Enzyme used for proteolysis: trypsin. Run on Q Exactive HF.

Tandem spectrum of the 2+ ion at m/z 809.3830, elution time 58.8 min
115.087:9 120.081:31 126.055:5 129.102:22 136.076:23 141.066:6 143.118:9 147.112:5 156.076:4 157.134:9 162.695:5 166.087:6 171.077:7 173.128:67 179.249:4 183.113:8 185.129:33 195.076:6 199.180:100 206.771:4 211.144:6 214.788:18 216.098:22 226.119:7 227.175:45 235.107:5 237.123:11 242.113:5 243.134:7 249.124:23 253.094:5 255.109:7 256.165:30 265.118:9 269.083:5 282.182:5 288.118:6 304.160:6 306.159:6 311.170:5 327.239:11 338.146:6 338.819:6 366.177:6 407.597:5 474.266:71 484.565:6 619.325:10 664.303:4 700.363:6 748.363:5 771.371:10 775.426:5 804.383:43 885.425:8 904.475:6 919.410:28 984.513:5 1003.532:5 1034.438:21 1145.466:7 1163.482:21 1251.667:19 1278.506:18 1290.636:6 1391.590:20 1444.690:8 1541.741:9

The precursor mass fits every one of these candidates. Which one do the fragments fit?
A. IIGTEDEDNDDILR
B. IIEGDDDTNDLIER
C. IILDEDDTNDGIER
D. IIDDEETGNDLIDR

C fits best.

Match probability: 0.99
Ion assignments:
304.160,y2
474.266,y4
804.383,y7
919.410,y8
1034.438,y9
1163.482,y10
1278.506,y11
1391.590,y12
227.175,b2
1145.466,y10-18
199.180,a2